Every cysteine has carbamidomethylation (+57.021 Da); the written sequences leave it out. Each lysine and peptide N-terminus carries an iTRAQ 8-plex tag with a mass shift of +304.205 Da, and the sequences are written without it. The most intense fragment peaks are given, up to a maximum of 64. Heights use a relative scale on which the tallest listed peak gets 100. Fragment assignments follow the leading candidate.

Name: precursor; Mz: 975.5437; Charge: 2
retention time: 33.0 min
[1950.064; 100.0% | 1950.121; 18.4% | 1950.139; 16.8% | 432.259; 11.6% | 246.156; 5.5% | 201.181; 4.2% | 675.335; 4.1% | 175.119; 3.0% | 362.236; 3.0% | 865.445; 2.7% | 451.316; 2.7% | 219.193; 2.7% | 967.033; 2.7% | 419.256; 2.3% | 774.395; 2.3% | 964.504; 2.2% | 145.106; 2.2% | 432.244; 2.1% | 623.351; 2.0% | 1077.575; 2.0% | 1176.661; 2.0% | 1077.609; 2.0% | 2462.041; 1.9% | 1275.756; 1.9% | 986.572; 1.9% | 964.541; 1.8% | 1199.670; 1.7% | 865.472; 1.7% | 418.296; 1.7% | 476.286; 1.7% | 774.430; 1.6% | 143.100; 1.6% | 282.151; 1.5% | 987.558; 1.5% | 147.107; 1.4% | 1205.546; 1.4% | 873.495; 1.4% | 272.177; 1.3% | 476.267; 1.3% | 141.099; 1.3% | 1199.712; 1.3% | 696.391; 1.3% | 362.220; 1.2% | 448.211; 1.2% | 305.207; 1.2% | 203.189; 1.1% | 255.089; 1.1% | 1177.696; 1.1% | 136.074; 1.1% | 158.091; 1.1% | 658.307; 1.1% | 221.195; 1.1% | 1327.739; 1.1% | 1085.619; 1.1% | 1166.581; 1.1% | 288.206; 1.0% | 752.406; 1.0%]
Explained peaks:
y1 +R 175.119
y4 +GLS 432.259
y7 +GAD 675.335
y8 +V 774.395
y9 +V 873.495
y10 +L 986.572
y11 +V 1085.619
y12 +N 1199.670
y13 +Q 1327.739
b1 +G 362.236
b2 +G 419.256
b3 +G 476.286
b4 +F 623.351
b6 +QN 865.445
b7 +V 964.504
b8 +L 1077.609
b9 +V 1176.661
b10 +V 1275.756
y1-NH3 158.091
y7-NH3 658.307
parent-NH3++ 967.033
parent 1950.064
Best candidate: GGGFQNVLVVGADGLSR [very strong]
Chemical formula: C78[13C]7H140N25[15N]O26
Calculated monoisotopic mass: 1949.0637 Da
Matched intensity: 63%
Bonds covered: 12 of 16
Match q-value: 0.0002
Precursor neutral mass: 1949.073 Da
Residues whose order the peaks leave open: G11-D13, G14-S16

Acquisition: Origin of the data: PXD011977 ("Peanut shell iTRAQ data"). The sample was obtained from Arachis hypogaea. Experimental condition: run type: fraction series; material: shell; extract: high-pH reversed-phase peptide fraction; itraq channels: mixed treatment conditions. For digestion, trypsin was used. Tandem mass spectra were obtained on TripleTOF 5600.